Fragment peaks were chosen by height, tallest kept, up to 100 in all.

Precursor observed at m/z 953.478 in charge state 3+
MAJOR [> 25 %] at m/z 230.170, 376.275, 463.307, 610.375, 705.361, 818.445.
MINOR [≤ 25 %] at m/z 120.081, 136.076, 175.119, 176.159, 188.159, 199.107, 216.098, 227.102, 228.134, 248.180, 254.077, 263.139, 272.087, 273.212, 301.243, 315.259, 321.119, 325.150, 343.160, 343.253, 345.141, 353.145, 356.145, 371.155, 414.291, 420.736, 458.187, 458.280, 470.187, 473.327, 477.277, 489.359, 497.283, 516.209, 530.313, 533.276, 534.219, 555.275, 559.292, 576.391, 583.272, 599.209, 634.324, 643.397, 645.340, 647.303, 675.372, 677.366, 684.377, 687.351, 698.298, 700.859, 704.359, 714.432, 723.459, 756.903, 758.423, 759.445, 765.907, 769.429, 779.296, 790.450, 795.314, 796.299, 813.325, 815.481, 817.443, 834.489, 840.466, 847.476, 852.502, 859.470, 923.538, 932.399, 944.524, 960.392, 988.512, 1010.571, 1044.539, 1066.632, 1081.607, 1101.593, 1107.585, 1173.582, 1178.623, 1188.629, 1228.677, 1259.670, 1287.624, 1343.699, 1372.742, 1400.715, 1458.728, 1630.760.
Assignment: (tmt)-SSETAIPEENIDDFASAELFSK(tmt) [0.99]
Mods: a TMT 6/10/11-plex tag on the N-terminus and a TMT 6/10/11-plex tag on K22 | Elemental formula: C120[13C]8H198N26[15N]2O45 | Bonds covered: 18 of 21 | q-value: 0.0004
Ion assignments:
mz,ion
120.081,Imm-F
199.107,int(PE-CO)
227.102,int(PE)
228.134,int(NI)
230.170,whole tag
343.160,int(NID)
356.145,int(PEE)
376.275,y1
458.187,int(NIDD)
463.307,y2
470.187,int(PEEN)
533.276,b3
583.272,int(PEENI)
610.375,y3
634.324,b4
677.366,a5
687.351,b5-H2O
698.298,int(PEENID)
705.361,b5
723.459,y4
790.450,a6
818.445,b6
834.489,y5-H2O
852.502,y5
923.538,y6
1010.571,y7
1044.539,b8
1081.607,y8
1173.582,b9
1228.677,y9
1287.624,b10
1343.699,y10
1400.715,b11
1458.728,y11
1630.760,b13

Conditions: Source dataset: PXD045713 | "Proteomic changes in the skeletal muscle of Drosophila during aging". Organism of origin: Drosophila melanogaster. Conditions of this sample: run type: fraction series; strain: w1118; material: thorax (skeletal muscle), male; mixed conditions: age 1 week and 8 weeks; fraction: 6. Proteolysis: trypsin. Data were collected with HCD fragmentation on Orbitrap Fusion.